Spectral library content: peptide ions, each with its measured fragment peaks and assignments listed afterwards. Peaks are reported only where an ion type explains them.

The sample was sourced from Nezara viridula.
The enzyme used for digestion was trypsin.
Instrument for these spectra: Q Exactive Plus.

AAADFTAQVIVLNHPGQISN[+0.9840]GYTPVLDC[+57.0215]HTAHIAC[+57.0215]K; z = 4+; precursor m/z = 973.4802
283.140 / 12% = internal PGQ;
301.150 / 13% = a4;
307.144 / 22% = y2;
329.145 / 43% = b4;
378.181 / 26% = y3;
405.176 / 17% = internal AADF;
448.219 / 23% = a5;
476.214 / 23% = b5;
488.216 / 13% = internal VLDC[+57.0215];
491.266 / 11% = y4;
549.257 / 25% = y9++;
559.251 / 23% = b6-H2O;
577.261 / 26% = b6;
628.323 / 16% = y5;
630.287 / 13% = b7-H2O;
648.300 / 12% = b7;
663.309 / 15% = y11++;
761.368 / 59% = y13++;
776.353 / 15% = b8;
800.410 / 15% = y7;
875.417 / 25% = b9;
897.752 / 11% = y24+++;
921.935 / 34% = y16++;
935.451 / 16% = y25+++;
935.782 / 36% = y25+++ M+1;
937.475 / 12% = y8;
968.477 / 24% = y26+++;
979.449 / 14% = y17++;
988.507 / 11% = b10;
1006.170 / 49% = y27+++;
1006.499 / 100% = y27+++ M+1;
1022.964 / 15% = y18++;
1039.194 / 23% = y28+++;
1039.521 / 50% = y28+++ M+1;
1081.871 / 25% = y29+++;
1097.497 / 18% = y9;
1105.558 / 32% = y30+++;
1139.232 / 14% = y31+++;
1139.569 / 42% = y31+++ M+1;
1212.535 / 22% = y10;
1220.580 / 53% = y22++;
1325.600 / 17% = y11;
1452.207 / 11% = y26++;
1452.699 / 25% = y26++ M+1;
1521.728 / 36% = y13
Reliability: high, 98%